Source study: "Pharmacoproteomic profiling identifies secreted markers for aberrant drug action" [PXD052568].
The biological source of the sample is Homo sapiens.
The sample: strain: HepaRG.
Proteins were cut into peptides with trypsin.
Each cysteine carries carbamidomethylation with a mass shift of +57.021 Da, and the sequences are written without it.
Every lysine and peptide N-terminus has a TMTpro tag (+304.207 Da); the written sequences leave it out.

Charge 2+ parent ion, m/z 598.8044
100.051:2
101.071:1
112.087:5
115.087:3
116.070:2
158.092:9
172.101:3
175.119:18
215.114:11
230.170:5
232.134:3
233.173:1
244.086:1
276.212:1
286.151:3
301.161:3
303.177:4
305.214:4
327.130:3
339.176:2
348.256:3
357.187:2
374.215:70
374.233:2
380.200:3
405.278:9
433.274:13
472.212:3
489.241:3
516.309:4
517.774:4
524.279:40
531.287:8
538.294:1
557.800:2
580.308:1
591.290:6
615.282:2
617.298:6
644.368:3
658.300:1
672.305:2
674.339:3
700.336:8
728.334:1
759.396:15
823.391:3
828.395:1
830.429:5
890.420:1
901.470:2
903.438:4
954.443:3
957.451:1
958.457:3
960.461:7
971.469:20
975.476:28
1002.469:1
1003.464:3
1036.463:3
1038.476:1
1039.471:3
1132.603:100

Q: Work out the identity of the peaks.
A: y1 +R 175.119 | y3 +AG 303.177 | y4 +A 374.215 | y5 +D 489.241 | y6 +Q 617.298 | b1 +Q 433.274 | b2 +M[+15.9949] 580.308 | b4 +QD 823.391 | y1-NH3 158.092 | y2-NH3 215.114 | y3-NH3 286.151 | y4-NH3 357.187 | y5-NH3 472.212 | y7-CH4SO 700.336 | b2-CH4SO 516.309 | b3-CH4SO 644.368 | b4-CH4SO 759.396 | b5-CH4SO 830.429 | b6-CH4SO 901.470 | a1 405.278 | Q immonium 101.071 | R-NH3 immonium 112.087 | whole tag 305.214

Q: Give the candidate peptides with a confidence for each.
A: QM[+15.9949]QDAAGR, 0.99

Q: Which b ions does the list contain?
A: b1, b2 and b4.

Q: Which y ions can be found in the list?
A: y1, y3, y4, y5 and y6.

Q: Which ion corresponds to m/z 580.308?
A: The ion at m/z 580.308 is b2, corresponding to the first 2 residues (QM), charge 1+.

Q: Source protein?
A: Roundabout homolog 1 (ROBO1, Q9Y6N7), residues 1422 to 1429.